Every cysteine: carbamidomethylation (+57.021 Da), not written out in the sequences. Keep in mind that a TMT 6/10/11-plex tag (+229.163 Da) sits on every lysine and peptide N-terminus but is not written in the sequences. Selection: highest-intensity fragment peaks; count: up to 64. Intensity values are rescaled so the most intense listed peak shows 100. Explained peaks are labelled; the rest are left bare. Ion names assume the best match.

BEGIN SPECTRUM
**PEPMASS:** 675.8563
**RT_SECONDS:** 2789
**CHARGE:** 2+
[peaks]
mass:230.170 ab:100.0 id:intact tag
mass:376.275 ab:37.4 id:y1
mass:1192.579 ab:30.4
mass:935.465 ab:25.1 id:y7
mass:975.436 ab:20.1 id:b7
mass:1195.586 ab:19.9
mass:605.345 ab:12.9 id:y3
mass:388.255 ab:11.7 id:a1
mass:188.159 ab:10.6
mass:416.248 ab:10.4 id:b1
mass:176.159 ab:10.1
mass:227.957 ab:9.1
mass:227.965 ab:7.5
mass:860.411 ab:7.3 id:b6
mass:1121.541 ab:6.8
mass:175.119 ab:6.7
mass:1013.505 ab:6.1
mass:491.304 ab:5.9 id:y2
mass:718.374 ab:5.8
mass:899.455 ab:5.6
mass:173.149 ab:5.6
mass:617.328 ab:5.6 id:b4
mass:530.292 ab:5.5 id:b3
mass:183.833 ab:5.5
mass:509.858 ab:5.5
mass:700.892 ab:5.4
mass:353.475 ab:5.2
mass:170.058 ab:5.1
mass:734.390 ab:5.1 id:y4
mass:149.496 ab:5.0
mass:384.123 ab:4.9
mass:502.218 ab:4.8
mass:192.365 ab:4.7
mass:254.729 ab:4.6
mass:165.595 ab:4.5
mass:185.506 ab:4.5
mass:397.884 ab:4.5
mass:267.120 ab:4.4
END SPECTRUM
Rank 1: WGGSENDK [0.99]
Modifications: only the fixed ones
Elemental formula: C53[13C]8H93N13[15N]2O19
Precursor error: -0.1 ppm
Intensity explained: 56%
Measured neutral mass: 1349.698 Da

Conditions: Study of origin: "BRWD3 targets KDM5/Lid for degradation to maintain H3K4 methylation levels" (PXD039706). Sample species: Drosophila melanogaster. Experimental condition: material: embryos; time: 18-24 h after egg laying; extract: anti-HA immunoprecipitation; mixed conditions: BRWD3-HA IP and Oregon-R control IP, 3 replicates each. Enzyme: trypsin. Spectra from Orbitrap Fusion, fragmentation method HCD.